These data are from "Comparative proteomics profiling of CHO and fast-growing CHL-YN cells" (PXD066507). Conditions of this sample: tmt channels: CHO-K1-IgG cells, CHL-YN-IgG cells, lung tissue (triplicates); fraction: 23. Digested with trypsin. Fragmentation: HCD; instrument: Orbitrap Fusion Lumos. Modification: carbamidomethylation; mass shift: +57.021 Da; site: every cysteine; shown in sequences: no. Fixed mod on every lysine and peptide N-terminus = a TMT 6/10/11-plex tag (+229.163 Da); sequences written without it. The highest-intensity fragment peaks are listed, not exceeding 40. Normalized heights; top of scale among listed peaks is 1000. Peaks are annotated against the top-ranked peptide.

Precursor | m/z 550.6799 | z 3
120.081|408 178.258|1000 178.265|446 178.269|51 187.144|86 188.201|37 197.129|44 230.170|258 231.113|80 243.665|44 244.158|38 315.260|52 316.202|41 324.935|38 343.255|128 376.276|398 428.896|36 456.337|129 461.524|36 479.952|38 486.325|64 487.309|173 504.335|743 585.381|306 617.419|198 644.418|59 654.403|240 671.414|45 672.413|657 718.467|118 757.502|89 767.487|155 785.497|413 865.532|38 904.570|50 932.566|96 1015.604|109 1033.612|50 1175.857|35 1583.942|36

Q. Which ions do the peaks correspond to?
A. 376.276 -> y1+ +K; 504.335 -> y2+ +Q; 617.419 -> y3+ +I; 718.467 -> y4+ +T; 865.532 -> y5+ +F; 343.255 -> b1+ +L; 456.337 -> b2+ +I; 585.381 -> b3+ +E; 672.413 -> b4+ +S; 785.497 -> b5+ +L; 932.566 -> b6+ +F; 1033.612 -> b7+ +T; 486.325 -> y2-H2O+; 487.309 -> y2-NH3+; 244.158 -> y2-NH3++; 767.487 -> b5-H2O+; 1015.604 -> b7-H2O+; 315.260 -> a1+; 644.418 -> a4+; 757.502 -> a5+; 904.570 -> a6+; 120.081 -> immonium F; 230.170 -> intact tag

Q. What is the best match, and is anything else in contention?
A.
* LIESLFTIQK, firm, 99%